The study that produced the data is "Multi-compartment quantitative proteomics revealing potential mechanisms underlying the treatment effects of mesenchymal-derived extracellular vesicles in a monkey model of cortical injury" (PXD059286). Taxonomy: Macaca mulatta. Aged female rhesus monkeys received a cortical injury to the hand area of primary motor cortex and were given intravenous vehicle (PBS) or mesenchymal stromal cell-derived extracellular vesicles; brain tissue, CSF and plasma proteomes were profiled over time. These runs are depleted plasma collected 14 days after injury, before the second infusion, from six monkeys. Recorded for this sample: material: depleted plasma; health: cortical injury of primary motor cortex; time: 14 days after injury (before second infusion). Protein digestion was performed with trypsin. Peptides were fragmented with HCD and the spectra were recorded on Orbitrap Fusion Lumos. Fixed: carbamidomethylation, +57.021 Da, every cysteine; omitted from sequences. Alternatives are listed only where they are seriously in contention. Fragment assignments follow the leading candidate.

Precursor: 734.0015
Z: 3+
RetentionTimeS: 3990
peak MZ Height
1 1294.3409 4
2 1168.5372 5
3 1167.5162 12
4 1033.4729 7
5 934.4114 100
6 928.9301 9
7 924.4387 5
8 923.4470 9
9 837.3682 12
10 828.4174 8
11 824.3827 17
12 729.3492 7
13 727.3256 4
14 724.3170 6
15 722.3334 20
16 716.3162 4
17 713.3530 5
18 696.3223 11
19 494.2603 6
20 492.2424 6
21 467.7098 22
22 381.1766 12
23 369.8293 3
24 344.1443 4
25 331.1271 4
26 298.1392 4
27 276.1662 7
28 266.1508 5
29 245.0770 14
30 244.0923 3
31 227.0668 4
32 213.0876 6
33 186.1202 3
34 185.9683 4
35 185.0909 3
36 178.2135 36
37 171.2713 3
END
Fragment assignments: y2 276.1662, y4 492.2424, y6 722.3334, y7 837.3682, y8 934.4114, y8²⁺ 467.7098, y9 1033.4729, y17²⁺ 928.9301, b2 245.0770, b3 344.1443, b7 724.3170, b9 924.4387, b11 1167.5162, b2-H2O 227.0668, a7 696.3223, internal-PD-CO 185.0909, internal-PD 213.0876, internal-DQ 244.0923, internal-PPA 266.1508, internal-SDQ 331.1271, internal-PPAD 381.1766, internal-PPADL 494.2603
Proposed sequence: EDVPPADLSDQVPDTESETR
Match confidence: very strong
Molecular formula: C90H142N24O40; Error: +0.5 ppm; Share of listed intensity explained: 71%; Bonds covered: 10 of 19; Order taken from the database: E1-D2, P4-D7, L8-S9, D10-Q11, T15-E16, S17-E18, T19-R20